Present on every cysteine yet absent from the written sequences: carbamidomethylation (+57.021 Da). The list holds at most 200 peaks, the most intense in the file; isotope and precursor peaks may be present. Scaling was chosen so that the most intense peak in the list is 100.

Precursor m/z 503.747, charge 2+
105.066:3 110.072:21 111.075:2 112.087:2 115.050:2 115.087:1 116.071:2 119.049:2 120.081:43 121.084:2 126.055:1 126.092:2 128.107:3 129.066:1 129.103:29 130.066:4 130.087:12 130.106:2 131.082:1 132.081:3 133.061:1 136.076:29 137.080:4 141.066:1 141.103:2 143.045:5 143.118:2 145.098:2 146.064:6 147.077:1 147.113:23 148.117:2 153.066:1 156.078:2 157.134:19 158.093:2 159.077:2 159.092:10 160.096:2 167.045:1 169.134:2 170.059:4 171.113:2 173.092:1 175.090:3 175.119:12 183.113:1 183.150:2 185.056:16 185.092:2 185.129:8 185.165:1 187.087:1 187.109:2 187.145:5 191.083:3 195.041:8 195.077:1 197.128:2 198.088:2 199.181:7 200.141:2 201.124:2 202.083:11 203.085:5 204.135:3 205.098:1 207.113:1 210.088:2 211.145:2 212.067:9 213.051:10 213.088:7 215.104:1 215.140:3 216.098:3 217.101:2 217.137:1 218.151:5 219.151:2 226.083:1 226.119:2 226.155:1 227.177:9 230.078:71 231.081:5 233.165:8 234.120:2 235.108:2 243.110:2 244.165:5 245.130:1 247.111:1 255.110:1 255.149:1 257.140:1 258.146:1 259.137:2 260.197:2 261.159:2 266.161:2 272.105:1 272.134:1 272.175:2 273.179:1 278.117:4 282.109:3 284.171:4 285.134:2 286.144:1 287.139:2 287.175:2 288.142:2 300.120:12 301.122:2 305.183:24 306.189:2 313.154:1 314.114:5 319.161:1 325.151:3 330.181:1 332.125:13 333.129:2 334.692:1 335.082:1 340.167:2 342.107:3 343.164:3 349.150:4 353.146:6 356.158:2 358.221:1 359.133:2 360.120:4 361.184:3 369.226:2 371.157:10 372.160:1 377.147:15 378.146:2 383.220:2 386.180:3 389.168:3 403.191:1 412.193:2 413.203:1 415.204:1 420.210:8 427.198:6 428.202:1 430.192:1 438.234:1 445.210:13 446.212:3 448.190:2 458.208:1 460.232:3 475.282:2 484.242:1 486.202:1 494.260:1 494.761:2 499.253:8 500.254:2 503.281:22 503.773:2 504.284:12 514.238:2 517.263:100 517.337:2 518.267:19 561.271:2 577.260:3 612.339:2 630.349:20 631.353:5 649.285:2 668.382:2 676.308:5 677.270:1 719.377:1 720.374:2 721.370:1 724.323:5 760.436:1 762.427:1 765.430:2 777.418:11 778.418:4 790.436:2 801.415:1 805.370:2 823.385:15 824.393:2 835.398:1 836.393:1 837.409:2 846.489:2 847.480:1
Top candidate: DNFIPDSAK
Posterior probability: 99%
Not ruled out: none found
Chemical formula: C44H67N11O16; Calculated mass: 1005.4767 Da; Matched intensity: 50%; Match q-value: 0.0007; Protein: Yellow-c (693001, Q2HZG4); Residues: 101-109; Organism: Bombyx mori; Observed mass: 1005.479 Da
What each peak is: 120.081 -> imm F; 121.084 -> imm F M+1; 129.103 -> y1-18; 130.087 -> y1-17; 130.106 -> y1-18 M+1; 131.082 -> internal SA-28; 141.066 -> internal SA-18; 147.113 -> y1; 148.117 -> y1 M+1; 159.077 -> internal SA; 183.150 -> internal IP-28; 185.092 -> internal PD-28; 200.141 -> y2-18; 201.124 -> y2-17; 202.083 -> a2; 211.145 -> internal IP; 212.067 -> b2-18; 213.051 -> b2-17; 213.088 -> internal PD; 218.151 -> y2; 230.078 -> b2; 231.081 -> b2 M+1; 233.165 -> internal FI-28; 259.137 -> y5^2; 261.159 -> internal FI; 282.109 -> internal PDS-18; 287.175 -> y3-18; 300.120 -> internal PDS; 301.122 -> internal PDS M+1; 305.183 -> y3; 306.189 -> y3 M+1; 349.150 -> a3; 359.133 -> b3-18; 360.120 -> b3-17; 371.157 -> internal PDSA; 372.160 -> internal PDSA M+1; 377.147 -> b3; 413.203 -> internal IPDS; 420.210 -> y4; 499.253 -> y5-18; 500.254 -> y5-18 M+1; 517.263 -> y5; 518.267 -> y5 M+1; 612.339 -> y6-18; 630.349 -> y6; 631.353 -> y6 M+1; 777.418 -> y7; 778.418 -> y7 M+1

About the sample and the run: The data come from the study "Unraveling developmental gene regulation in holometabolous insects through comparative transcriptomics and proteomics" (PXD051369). Species: Bombyx mori. Digest: trypsin. The mass spectrometer used was Orbitrap Exploris 480, with HCD as the fragmentation method.